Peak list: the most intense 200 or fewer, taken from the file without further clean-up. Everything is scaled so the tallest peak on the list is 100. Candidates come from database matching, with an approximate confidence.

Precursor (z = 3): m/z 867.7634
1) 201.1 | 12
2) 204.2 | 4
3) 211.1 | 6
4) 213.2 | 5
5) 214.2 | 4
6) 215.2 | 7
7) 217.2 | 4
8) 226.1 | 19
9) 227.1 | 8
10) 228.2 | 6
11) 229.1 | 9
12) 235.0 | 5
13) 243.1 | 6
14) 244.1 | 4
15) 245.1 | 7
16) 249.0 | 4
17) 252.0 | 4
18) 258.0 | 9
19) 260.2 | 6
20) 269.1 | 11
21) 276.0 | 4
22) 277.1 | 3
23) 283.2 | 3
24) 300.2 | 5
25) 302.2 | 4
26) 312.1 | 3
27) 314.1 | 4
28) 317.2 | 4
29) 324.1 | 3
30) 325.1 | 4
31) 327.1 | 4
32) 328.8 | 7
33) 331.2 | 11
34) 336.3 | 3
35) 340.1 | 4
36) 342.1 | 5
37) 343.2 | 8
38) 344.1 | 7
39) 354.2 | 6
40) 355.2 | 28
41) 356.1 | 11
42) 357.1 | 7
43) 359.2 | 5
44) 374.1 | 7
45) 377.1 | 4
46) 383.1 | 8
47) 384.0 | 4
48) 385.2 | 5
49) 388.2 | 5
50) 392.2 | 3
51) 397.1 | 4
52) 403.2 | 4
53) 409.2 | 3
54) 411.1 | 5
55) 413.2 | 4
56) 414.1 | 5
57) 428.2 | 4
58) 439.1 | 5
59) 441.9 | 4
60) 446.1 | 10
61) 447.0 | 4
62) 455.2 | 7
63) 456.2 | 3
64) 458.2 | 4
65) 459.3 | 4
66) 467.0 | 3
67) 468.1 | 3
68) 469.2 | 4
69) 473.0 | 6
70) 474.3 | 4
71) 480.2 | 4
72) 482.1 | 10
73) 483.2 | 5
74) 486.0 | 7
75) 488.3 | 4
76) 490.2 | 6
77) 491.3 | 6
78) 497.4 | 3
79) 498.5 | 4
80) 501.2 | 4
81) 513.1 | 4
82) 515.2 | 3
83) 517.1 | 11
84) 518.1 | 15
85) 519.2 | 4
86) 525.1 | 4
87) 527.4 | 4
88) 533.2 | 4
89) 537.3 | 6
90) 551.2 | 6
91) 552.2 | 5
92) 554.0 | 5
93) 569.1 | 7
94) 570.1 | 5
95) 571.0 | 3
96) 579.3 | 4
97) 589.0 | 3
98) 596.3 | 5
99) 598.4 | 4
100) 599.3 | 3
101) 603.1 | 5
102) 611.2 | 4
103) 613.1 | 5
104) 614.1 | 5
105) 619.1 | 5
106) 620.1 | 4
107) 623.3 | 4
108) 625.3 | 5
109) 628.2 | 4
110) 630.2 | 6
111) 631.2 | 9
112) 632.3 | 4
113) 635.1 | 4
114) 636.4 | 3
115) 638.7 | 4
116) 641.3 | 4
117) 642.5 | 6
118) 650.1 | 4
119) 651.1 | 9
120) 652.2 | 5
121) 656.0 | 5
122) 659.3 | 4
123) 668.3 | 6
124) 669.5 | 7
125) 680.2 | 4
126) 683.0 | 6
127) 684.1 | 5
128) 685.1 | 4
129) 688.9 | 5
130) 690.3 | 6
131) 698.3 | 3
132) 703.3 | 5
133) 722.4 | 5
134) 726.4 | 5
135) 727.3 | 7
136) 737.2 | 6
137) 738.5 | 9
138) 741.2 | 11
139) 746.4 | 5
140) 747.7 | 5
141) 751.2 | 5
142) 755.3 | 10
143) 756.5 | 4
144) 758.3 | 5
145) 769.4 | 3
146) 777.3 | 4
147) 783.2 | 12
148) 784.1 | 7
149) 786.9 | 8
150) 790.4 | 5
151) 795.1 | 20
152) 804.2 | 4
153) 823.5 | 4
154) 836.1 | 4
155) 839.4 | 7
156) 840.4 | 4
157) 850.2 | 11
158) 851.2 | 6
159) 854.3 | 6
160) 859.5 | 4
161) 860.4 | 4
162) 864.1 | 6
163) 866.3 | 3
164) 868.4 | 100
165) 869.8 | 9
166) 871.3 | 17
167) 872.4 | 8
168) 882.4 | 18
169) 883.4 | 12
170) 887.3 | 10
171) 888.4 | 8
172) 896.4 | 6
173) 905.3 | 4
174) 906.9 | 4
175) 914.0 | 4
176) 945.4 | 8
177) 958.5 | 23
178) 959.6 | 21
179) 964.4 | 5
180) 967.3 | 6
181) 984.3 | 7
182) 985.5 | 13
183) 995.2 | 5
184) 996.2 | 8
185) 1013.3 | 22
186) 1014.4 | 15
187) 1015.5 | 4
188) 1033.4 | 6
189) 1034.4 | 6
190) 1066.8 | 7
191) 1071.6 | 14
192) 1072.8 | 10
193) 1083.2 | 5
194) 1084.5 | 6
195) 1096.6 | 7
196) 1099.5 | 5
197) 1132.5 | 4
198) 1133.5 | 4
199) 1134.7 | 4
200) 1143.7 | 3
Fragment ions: 331.2 (y3 +ALK) | 446.1 (y4 +D) | 517.1 (y5 +A) | 630.2 (y6 +L) | 758.3 (y7 +Q) | 887.3 (y8 +E) | 958.5 (y9 +A) | 1071.6 (y10 +I) | 746.4 (y13^2+ +QEY) | 795.1 (y14^2+ +P) | 269.1 (b2 +MH) | 383.1 (b3 +N) | 482.1 (b4 +V) | 569.1 (b5 +S) | 668.3 (b6 +V) | 783.2 (b7 +D) | 882.4 (b8 +V) | 1013.3 (b9 +M) | 447.0 (y4 13C) | 784.1 (b7 13C) | 883.4 (b8 13C) | 1014.4 (b9 13C)
First choice: MHNVSVDVMPQEYIAEQLADALK
Confidence: almost certain
PTMs: none | Elemental formula: C113H181N29O37S2 | Precursor error: +2.7 ppm | Bonds covered: 17 of 22 | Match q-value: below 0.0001 | Protein: Uroporphyrinogen-III synthase (hemD, P21248) | Residues: 106-128 | Order taken from the database: M1-H2, Q11-Y13, A21-K23

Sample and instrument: The sample was taken from Bacillus subtilis subsp. subtilis NCIB 3610 = ATCC 6051 = DSM 10. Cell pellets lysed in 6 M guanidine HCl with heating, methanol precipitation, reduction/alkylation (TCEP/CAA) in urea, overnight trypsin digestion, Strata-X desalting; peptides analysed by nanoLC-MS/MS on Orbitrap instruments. Conditions of this sample: strain: NCIB 3610; material: pellicle biofilm cells; time: 32 h. The protease here was trypsin. The data were collected using HCD fragmentation. MS2 resolution: low (0.5 m/z tolerance).